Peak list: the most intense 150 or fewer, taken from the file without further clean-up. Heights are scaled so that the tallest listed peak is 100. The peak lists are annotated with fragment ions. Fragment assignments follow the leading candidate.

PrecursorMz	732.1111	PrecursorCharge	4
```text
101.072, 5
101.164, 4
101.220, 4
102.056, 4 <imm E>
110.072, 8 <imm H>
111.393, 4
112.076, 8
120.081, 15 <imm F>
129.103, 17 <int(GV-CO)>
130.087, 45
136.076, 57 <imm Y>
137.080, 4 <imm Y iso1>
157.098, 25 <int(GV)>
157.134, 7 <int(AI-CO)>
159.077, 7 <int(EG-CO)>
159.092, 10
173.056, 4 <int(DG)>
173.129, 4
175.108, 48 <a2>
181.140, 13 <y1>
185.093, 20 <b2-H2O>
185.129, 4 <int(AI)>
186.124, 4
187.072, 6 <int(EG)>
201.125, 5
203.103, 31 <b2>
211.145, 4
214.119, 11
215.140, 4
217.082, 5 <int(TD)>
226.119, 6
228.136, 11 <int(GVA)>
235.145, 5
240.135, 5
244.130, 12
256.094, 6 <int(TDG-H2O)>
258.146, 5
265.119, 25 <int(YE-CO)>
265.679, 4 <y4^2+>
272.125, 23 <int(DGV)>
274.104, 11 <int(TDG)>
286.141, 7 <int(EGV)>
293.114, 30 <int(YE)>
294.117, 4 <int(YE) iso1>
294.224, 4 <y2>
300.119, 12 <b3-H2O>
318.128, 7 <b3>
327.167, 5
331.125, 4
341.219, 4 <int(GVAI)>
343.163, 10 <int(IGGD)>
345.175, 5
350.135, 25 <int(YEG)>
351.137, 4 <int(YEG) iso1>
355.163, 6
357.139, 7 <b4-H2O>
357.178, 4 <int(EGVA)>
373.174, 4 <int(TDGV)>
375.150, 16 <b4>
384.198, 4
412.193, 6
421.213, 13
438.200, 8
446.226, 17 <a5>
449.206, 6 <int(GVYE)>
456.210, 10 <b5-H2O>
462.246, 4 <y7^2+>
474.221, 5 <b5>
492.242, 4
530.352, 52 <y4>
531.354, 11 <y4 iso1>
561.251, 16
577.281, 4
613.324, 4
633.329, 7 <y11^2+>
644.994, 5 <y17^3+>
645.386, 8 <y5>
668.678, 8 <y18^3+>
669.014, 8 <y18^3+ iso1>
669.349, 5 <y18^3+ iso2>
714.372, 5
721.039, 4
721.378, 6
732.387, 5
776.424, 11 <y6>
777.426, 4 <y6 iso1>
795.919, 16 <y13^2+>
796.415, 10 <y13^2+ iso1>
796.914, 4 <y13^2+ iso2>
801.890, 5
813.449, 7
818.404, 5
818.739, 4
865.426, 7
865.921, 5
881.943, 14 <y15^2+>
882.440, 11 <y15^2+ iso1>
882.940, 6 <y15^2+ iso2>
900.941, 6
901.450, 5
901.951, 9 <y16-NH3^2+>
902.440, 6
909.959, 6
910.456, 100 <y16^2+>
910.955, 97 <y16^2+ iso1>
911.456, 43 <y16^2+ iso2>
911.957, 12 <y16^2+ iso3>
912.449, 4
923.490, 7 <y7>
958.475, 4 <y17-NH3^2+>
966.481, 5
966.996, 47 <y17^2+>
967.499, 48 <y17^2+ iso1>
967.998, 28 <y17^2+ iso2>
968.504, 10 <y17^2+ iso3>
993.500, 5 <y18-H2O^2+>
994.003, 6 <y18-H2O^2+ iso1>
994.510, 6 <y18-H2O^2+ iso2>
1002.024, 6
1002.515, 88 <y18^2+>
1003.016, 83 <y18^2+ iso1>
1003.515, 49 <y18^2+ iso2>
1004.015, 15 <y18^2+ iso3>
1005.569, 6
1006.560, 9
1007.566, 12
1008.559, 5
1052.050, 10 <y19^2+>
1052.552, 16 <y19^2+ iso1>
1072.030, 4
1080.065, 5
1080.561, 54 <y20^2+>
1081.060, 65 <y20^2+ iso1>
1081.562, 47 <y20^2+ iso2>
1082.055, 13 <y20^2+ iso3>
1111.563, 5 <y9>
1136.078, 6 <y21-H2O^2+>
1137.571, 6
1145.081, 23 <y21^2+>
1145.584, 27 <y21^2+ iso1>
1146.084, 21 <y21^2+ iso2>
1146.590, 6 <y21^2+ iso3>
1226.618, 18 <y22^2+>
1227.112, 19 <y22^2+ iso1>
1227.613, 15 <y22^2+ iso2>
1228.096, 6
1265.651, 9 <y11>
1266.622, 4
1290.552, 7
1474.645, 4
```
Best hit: TTDGVYEGVAIGGDR(+6.02)YPGSTFMDHVLR(+6.02)
Est. probability: 0.99
Modified residues: a heavy SILAC label on R15 and a heavy SILAC label on R27
Precursor mass error: -0.4 ppm
Intensity explained: 82%
Cleavages seen: 20 of 26
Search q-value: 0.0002
Source protein: ATP-citrate synthase (ACLY, P53396)
Taxon: Homo sapiens
Measured neutral mass: 2924.415 Da
Order taken from the database: G13-D14, R15-Y16, P17-G18, S19-T20, H24-V25

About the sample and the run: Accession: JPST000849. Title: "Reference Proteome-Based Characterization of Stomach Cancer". Sample: Homo sapiens. Recorded for this sample: strain: SNU-16; material: cells; health: stomach cancer; fraction: fraction 6. Digestion of the proteins employed trypsin. Instrument: Q Exactive, HCD.